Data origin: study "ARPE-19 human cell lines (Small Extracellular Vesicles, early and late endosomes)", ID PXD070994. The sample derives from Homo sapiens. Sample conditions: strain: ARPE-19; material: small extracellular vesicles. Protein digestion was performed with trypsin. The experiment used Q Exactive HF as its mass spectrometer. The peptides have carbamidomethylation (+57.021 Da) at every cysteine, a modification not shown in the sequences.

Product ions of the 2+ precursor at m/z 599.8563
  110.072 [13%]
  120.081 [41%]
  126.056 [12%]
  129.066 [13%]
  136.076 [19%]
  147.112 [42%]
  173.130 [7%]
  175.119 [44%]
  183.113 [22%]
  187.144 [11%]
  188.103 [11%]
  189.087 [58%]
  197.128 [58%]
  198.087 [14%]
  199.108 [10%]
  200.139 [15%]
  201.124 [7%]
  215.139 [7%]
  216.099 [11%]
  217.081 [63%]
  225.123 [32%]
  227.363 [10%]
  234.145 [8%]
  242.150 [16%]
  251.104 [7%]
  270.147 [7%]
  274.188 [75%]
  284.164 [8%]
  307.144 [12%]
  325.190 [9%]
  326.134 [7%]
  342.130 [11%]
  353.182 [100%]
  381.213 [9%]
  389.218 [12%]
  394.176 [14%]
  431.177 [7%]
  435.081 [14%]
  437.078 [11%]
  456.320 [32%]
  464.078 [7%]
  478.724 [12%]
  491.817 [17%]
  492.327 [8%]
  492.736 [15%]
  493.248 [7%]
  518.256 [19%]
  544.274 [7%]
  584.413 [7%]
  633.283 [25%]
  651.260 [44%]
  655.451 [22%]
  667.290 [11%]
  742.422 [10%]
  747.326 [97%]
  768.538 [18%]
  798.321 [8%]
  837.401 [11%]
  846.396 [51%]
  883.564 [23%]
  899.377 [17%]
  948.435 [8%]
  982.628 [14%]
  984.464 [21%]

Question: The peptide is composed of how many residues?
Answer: 11 amino acid residues.

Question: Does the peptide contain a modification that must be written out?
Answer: No, there is none to report.

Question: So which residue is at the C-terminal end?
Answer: Lysine [K].

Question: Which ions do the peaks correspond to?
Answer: 147.112: y1 +K | 456.320: y4 +PLV | 584.413: y5 +K | 655.451: y6 +A | 768.538: y7 +L | 883.564: y8 +D | 982.628: y9 +V | 491.817: y9^2+ | 217.081: b2 +SE | 431.177: b4 +VD | 189.087: a2

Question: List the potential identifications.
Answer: SEVDLAKPLVK (very high)

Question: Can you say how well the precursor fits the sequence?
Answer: That is an error of +1.0 ppm, since the calculated m/z is 599.8557.

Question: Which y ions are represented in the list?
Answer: y1, y4, y5, y6, y7, y8 and y9.

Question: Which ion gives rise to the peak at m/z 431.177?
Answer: m/z: 431.177 | Ion: b4 | Description: the first 4 residues (SEVD), charge 1+